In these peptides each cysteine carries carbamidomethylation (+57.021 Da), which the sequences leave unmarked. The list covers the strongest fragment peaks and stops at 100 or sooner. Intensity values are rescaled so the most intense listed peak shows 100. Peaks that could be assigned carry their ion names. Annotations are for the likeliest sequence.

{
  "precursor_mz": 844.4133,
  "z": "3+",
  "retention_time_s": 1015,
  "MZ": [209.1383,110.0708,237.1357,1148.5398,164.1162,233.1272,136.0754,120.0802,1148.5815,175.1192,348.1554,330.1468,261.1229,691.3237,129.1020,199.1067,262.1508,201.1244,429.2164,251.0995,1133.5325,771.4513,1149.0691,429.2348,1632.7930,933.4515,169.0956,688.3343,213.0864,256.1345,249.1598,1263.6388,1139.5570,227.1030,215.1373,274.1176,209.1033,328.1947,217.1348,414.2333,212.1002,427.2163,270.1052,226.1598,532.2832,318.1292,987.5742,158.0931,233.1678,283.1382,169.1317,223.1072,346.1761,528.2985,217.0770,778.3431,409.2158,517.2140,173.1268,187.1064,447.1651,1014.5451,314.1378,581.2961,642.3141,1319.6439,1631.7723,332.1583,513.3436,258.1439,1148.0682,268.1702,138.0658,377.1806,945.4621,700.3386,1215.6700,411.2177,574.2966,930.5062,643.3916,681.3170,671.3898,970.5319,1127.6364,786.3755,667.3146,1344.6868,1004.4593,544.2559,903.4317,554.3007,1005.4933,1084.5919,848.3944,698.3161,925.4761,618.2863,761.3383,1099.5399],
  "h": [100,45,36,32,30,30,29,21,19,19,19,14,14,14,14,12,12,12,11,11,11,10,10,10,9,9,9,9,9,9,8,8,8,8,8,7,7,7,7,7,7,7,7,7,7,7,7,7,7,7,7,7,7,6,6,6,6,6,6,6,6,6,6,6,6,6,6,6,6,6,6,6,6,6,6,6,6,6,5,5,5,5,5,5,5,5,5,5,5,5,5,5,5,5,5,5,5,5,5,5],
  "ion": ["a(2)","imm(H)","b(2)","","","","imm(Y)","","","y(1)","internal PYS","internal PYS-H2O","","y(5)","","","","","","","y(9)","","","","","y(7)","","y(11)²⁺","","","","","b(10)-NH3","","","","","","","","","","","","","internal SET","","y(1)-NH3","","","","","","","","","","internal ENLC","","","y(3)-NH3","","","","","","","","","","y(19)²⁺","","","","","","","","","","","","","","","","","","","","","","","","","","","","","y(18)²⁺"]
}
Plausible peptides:
1) HVPYSVSETRLEEALENLCER (confidence 0.90)
Modified residues: only the fixed ones | Cleavages seen: 7 of 20 | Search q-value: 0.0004 | Measured neutral mass: 2530.218 Da | Order not shown by the fragments: H1-V2, Y4-R10, L11-E12, E13-A14, L15-E16, N17-E20

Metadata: The digestion used trypsin. Tandem mass spectra were obtained on TripleTOF 5600.